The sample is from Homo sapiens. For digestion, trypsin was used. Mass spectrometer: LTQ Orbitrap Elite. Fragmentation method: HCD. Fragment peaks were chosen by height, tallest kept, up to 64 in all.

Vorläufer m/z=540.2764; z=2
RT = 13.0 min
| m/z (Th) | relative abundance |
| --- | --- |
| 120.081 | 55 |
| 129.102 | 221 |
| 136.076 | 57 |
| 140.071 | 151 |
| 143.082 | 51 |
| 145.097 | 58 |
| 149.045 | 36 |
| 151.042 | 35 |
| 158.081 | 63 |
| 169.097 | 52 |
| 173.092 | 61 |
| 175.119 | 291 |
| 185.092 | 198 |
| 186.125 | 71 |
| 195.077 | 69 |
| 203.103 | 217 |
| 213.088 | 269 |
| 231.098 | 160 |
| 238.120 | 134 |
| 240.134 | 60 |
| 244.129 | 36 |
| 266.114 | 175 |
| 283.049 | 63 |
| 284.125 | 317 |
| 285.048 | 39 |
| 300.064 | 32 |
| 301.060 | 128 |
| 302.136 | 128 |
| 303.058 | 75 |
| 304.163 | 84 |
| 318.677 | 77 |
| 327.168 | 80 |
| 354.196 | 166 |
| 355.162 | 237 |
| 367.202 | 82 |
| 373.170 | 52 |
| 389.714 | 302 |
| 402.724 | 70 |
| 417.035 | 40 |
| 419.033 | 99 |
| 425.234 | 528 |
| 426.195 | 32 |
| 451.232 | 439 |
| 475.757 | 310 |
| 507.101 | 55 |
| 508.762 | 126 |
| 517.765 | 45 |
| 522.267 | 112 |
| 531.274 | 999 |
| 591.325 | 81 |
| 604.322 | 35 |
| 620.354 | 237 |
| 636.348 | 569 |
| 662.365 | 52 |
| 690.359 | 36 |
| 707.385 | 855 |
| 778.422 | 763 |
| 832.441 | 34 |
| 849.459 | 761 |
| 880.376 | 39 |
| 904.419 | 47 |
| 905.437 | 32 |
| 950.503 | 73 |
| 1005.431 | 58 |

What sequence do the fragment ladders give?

A precursor at m/z 540.2764 with charge 2+ means a neutral mass of 1078.538 Da.

Series: y; read from: C-terminus; start: water plus a proton (19.018):
y1 175.119: +156.101 = R
y2 304.163: +129.044 = E
y3 451.232: +147.069 = F
y4 636.348: +185.116 = K(+57.02)
y5 707.385: +71.037 = A
y6 778.422: +71.037 = A
y7 849.459: +71.037 = A
y8 950.503: +101.044 = T
Interval from the last y ion to the full peptide (MH+): 129.04 = E

Reading the b ions from the N-terminus, with a proton (1.007) as the start:
b2 231.098: +230.091 = perhaps E + T, or M + V (order unknown)
b3 302.136: +71.038 = A
b4 373.170: +71.034 = A
b? 905.437: +532.267 = an unassigned stretch
The whole peptide (MH+ - H2O) lies 156.10 above the last b ion, matching R

The peptide in the match is ETAAAK[+57.0215]FER, at 1078.541 Da by calculation.

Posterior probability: 0.90
Ion assignments: 175.119 y1; 304.163 y2; 451.232 y3; 636.348 y4; 318.677 y4++; 707.385 y5; 354.196 y5++; 778.422 y6; 389.714 y6++; 849.459 y7; 425.234 y7++; 950.503 y8; 475.757 y8++; 231.098 b2; 302.136 b3; 373.170 b4; 905.437 b8; 690.359 y5-NH3; 213.088 b2-H2O; 284.125 b3-H2O; 355.162 b4-H2O; 426.195 b5-H2O; 203.103 a2; 531.274 parent-H2O++; 143.082 internal AA; 145.097 internal TA-CO; 173.092 internal TA; 244.129 internal TAA; 120.081 Imm-F